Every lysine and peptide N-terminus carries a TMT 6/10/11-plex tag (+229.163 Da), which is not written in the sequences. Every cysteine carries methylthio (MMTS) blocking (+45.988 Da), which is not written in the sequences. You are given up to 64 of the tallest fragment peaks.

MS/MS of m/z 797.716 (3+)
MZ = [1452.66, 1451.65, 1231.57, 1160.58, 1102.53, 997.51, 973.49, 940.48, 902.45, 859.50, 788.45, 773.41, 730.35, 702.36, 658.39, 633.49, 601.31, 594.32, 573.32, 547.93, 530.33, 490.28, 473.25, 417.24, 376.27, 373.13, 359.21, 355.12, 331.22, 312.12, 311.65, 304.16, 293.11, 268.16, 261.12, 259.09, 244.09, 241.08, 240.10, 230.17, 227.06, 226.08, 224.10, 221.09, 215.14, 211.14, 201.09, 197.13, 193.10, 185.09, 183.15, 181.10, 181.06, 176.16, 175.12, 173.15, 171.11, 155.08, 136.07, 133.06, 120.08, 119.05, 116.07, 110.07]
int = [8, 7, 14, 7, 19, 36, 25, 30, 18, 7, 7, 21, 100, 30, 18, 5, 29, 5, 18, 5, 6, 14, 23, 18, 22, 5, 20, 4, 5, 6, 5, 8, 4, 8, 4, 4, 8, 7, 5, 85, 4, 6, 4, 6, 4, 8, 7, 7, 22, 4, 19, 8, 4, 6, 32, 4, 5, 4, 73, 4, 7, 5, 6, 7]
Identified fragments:
175.12	y1 +R
304.16	y2 +E
417.24	y3 +L
530.33	y4 +I
658.39	y5 +Q
773.41	y6 +D
902.45	y7 +E
973.49	y8 +A
1102.53	y9 +E
1231.57	y10 +E
1451.65	y12 +GY
359.21	b1 +E
473.25	b2 +N
601.31	b3 +Q
730.35	b4 +E
940.48	b6 +PL
997.51	b7 +G
1160.58	b8 +Y
331.22	a1
573.32	a3
702.36	a4
171.11	internal LG
183.15	internal PL-CO
193.10	internal GY-CO
201.09	internal EA
211.14	internal PL
221.09	internal GY
241.08	internal EE-H2O
244.09	internal DQ
259.09	internal EE
268.16	internal PLG
293.11	internal YE
355.12	internal EDQ-H2O
373.13	internal EDQ
136.07	imm Y
230.17	whole tag
1452.66	y12 13C
Likeliest peptide: ENQEPLGYEEAEDQILER, probability 0.99
Modified residues: only the fixed ones; Calculated mass: 2390.1441 Da; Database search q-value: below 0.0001; Source protein: Nestin (Nes, P21263); Protein's organism: Rattus norvegicus; Neutral mass: 2390.126 Da

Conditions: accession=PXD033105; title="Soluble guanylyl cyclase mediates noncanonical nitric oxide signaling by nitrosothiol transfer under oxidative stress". Organisms in this study: Mus musculus and Rattus norvegicus. Digestion was done with trypsin. Instrument used: Q Exactive HF.